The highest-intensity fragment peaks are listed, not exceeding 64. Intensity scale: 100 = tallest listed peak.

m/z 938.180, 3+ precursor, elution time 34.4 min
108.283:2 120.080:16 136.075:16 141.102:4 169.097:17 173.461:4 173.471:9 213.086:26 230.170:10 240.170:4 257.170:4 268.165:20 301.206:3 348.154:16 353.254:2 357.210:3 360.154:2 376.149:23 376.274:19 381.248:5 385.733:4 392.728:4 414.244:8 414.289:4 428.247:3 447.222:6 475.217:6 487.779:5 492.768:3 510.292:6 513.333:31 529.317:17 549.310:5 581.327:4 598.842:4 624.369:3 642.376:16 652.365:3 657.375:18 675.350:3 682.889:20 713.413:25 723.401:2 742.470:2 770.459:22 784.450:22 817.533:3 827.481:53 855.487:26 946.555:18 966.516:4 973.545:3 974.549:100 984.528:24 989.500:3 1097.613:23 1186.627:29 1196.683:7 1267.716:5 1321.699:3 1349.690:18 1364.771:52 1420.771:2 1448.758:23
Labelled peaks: {"376.274": "y1 +K[TMT6plex]", "513.333": "y2 +H", "257.170": "y2 2+", "642.376": "y3 +E", "713.413": "y4 +A", "357.210": "y4 2+", "784.450": "y5 +A", "392.728": "y5 2+", "855.487": "y6 +A", "428.247": "y6 2+", "984.528": "y7 +E", "492.768": "y7 2+", "1097.613": "y8 +L", "549.310": "y8 2+", "1196.683": "y9 +V", "598.842": "y9 2+", "1267.716": "y10 +A", "1364.771": "y11 +P", "682.889": "y11 2+", "301.206": "b1 +[TMT6plex]-A", "414.289": "b2 +L", "529.317": "b3 +D", "657.375": "b4 +Q", "770.459": "b5 +L", "827.481": "b6 +G", "974.549": "b7 +F", "1186.627": "b9 +PD", "1349.690": "b10 +Y", "1448.758": "b11 +V", "624.369": "y3-H2O", "966.516": "y7-H2O", "946.555": "a7", "1321.699": "a10", "1420.771": "a11", "141.102": "internal PA-CO", "169.097": "internal PA", "213.086": "internal PD", "268.165": "internal VPA", "360.154": "internal FPD", "376.149": "internal PDY", "381.248": "internal PAVL", "475.217": "internal PDYV", "510.292": "internal PAVLE", "581.327": "internal PAVLEA", "120.080": "immonium F", "136.075": "immonium Y", "230.170": "whole tag"}
Candidate sequences: {"[TMT6plex]-ALDQLGFPDYVPAVLEAAAEHK[TMT6plex]": "almost certain"}
Elemental formula: C124[13C]8H204N28[15N]2O37; Theoretical neutral mass: 2811.5213 Da; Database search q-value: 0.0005; From protein: NCT transcriptional regulatory complex subunit B (CTHT_0012330, G0S148); Species: Chaetomium thermophilum; Neutral mass: 2811.518 Da; Order not fixed by the main ion series: P8-D9

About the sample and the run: The sample under study is from Thermochaetoides thermophila. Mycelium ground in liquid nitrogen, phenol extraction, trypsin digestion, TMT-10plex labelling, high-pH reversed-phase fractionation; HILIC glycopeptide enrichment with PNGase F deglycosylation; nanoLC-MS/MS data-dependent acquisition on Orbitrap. Sample conditions: strain: CGMCC 3.17990; material: mycelium; medium: CCM medium; time: 3 days growth; temperature: 30, 50 and 55 °C mixed in one TMT set; fraction: 5. For digestion, trypsin was used. Precursors were fragmented using HCD; instrument: Q Exactive Plus.